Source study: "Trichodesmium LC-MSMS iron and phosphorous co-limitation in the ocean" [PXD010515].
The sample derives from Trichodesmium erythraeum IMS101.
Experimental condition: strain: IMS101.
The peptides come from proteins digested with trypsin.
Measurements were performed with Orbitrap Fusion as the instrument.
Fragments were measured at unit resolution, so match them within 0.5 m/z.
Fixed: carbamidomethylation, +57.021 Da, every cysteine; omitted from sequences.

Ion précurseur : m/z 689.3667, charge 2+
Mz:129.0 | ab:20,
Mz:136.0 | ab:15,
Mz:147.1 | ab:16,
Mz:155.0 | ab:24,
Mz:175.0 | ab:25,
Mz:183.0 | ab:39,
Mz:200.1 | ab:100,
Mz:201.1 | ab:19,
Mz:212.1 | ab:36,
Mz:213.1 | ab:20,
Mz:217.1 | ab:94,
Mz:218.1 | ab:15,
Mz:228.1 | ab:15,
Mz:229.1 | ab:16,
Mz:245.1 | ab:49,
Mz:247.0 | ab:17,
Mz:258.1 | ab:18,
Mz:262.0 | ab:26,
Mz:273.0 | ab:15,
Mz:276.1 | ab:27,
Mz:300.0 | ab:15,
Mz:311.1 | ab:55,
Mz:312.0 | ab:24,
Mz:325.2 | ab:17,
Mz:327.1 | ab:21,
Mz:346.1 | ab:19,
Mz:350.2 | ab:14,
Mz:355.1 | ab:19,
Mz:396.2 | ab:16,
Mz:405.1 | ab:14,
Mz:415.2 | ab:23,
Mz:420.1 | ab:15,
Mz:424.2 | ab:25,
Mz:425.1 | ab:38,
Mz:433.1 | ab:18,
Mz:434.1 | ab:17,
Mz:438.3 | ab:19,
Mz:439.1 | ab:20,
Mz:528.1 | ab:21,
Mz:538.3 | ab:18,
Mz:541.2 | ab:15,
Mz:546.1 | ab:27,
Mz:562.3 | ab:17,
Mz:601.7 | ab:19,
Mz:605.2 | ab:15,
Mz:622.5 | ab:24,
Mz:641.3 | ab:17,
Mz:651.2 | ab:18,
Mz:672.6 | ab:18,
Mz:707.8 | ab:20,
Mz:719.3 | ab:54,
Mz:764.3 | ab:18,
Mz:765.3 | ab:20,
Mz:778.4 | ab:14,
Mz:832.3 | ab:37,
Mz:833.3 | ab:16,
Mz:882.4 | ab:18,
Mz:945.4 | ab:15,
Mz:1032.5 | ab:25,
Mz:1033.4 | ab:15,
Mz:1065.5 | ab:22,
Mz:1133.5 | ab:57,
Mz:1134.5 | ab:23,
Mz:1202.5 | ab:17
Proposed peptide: PFTSLINSLEEK
Est. probability: 0.99
Could also be: nothing close
Mods: none | Error: +0.1 ppm | Matched intensity: 39% | Taxon: Trichodesmium erythraeum | Observed mass: 1376.719 Da | Order not shown by the fragments: P1-F2, S8-L9
Fragment assignments: 147.1 y1; 276.1 y2; 405.1 y3; 605.2 y5; 719.3 y6; 832.3 y7; 945.4 y8; 1032.5 y9; 1133.5 y10; 245.1 b2; 346.1 b3; 433.1 b4; 546.1 b5; 129.0 y1-H2O; 258.1 y2-H2O; 415.2 b4-H2O; 528.1 b5-H2O; 641.3 b6-H2O; 217.1 a2; 833.3 y7+i; 1033.4 y9+i; 1134.5 y10+i